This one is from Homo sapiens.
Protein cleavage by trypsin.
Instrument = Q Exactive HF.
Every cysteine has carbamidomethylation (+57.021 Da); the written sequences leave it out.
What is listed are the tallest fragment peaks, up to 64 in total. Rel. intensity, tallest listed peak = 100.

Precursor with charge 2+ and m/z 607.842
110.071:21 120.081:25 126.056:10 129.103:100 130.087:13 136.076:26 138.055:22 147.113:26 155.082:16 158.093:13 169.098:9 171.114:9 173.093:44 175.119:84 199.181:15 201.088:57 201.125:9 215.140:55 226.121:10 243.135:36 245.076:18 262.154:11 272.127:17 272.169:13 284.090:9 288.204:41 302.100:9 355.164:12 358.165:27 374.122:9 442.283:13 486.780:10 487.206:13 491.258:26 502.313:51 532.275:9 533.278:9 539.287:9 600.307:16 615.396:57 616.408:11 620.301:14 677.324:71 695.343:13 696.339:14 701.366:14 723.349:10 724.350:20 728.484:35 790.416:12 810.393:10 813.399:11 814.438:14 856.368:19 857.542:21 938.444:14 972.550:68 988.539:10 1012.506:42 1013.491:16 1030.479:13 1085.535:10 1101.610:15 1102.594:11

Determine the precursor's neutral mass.
The neutral mass is 1213.669 Da, from (m/z − 1.00728) × 2.

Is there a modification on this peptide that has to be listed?
No.

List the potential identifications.
LEDELIAQKR - secure

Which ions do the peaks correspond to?
y(1)-17 158.09
y(1) 175.12
a(2) 215.14
b(2) 243.14
b(3) 358.17
internal EDE 374.12
y(8)^2+ 486.78
b(4) 487.21
y(4) 502.31
y(5) 615.40
y(6) 728.48
y(8) 972.55
y(9) 1101.61